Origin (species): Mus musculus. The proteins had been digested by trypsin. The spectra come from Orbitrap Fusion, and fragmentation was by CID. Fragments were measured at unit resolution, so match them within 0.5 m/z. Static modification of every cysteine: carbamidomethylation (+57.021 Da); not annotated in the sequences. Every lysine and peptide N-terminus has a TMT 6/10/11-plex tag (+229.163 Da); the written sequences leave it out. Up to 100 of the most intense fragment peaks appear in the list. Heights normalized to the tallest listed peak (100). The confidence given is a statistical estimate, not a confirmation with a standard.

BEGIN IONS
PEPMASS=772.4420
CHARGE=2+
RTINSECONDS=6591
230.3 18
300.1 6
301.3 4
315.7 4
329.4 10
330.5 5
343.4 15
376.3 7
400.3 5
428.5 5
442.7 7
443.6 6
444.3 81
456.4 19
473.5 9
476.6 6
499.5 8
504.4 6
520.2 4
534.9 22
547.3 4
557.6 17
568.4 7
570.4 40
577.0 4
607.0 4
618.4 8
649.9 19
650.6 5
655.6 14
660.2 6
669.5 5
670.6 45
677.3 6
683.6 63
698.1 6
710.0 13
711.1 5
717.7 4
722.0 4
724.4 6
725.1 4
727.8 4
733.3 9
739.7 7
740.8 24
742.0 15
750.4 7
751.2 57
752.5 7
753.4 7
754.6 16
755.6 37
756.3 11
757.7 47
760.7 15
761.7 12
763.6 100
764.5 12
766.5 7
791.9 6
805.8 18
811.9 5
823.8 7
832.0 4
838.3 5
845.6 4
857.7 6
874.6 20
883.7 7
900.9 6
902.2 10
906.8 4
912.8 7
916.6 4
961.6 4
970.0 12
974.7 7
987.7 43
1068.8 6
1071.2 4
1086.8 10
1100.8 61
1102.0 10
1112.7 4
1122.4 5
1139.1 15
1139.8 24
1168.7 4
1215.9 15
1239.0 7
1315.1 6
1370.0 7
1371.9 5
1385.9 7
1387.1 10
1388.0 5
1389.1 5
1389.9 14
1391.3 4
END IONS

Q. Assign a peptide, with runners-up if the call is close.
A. VDILVNNAAVMR
Est. probability: 99%

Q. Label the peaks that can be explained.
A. 763.6 [prec-H2O(2+)] | 444.3 [b2] | 1100.8 [y10] | 670.6 [b4] | 987.7 [y9] | 1139.8 [b9] | 874.6 [y8] | 557.6 [b3] | 1215.9 [y11] | 329.4 [b1] | 1239.0 [b10] | 1370.0 [b11] | 883.7 [b6] | 1068.8 [b8] | 547.3 [y5]

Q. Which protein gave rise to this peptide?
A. Retinol dehydrogenase 13 (Rdh13, Q8CEE7), residues 118 to 129.

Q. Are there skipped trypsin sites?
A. No, none.